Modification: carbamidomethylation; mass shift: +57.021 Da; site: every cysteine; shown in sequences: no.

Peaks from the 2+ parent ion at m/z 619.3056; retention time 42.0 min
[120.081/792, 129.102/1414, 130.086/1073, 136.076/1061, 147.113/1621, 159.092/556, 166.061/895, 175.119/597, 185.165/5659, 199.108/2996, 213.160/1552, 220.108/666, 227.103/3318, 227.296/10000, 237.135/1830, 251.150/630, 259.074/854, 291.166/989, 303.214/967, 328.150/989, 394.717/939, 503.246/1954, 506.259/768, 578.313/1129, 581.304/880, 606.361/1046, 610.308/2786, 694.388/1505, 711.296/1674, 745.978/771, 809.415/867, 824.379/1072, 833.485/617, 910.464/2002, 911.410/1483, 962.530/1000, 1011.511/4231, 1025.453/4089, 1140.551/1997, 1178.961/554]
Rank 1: PETTDIYDRK, probability 0.99
Elemental formula: C53H84N14O20
Monoisotopic mass: 1236.5986 Da
Precursor mass error: -1.6 ppm
Matched intensity: 37%
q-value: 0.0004
Protein's organism: Homo sapiens
Precursor neutral mass: 1236.597 Da
Termini: one end was not made by the enzyme
Stretches of unproven order: Y7-D8
Fragment assignments:
mz,ion
147.11,y1+ +K
303.21,y2+ +R
581.30,y4+ +YD
694.39,y5+ +I
809.42,y6+ +D
910.46,y7+ +T
1011.51,y8+ +T
506.26,y8++
1140.55,y9+ +E
227.10,b2+ +PE
328.15,b3+ +T
129.10,y1-H2O+
130.09,y1-NH3+
199.11,a2+
136.08,imm(Y)

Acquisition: The sample material stems from Homo sapiens. Carotid endarterectomy specimens from symptomatic and asymptomatic patients were dissected into the maximally diseased plaque zone and adjacent marginal zones. Extracellular vesicles were isolated from each region and profiled by label-free proteomics alongside a subset of intact tissues. The aim is to see how the plaque vesicle proteome differs by symptom status and tissue region. Cleaved with trypsin. Run on Orbitrap Exploris 480, fragmented with HCD.